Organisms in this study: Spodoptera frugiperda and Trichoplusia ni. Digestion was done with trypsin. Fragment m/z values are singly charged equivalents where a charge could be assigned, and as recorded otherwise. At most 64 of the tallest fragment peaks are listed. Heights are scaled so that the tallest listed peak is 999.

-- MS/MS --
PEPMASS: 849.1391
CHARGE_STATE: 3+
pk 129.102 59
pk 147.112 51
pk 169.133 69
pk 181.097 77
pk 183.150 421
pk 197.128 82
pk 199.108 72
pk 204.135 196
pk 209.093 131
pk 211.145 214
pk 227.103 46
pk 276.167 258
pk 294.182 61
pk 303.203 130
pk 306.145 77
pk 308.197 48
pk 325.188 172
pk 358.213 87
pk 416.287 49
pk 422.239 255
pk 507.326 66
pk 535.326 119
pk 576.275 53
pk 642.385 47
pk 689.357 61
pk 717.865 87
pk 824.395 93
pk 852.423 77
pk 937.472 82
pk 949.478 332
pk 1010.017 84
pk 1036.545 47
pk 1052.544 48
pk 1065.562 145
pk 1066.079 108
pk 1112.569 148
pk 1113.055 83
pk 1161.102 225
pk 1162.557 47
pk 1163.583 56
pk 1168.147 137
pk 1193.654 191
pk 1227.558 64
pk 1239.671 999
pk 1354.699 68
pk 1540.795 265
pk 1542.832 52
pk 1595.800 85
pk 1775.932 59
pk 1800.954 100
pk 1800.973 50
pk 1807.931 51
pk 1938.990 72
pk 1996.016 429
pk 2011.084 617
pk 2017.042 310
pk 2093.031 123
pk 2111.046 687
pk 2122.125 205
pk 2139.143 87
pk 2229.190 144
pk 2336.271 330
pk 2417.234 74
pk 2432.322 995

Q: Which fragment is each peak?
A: y1 at 147.112; y2 at 204.135; y3 at 303.203; y4 at 416.287; y6 at 642.385; y11 at 1239.671; y12 at 1354.699; y14 at 1540.795; y16 at 1800.954; y18 at 2011.084; y19 at 2139.143; y21(2+) at 1168.147; y22 at 2432.322; b2 at 211.145; b3 at 308.197; b5 at 535.326; b19(2+) at 1065.562; y1-H2O at 129.102; y19-NH3 at 2122.125; a2 at 183.150; a5 at 507.326; int(PV-CO) at 169.133; int(TP-H2O) at 181.097; int(PV) at 197.128; int(TP) at 199.108; int(PE-H2O) at 209.093; int(PE) at 227.103; int(PPV) at 294.182; int(PVQ) at 325.188; int(PIF) at 358.213; int(PPVQ) at 422.239

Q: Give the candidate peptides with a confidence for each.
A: LPPVQPIFISVDPQRDTPEIVGK 99%

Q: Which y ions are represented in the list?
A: y1, y2, y3, y4, y6, y11, y12, y14, y16, y18, y19, y21 and y22.

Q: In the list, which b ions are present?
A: b2, b3, b5 and b19.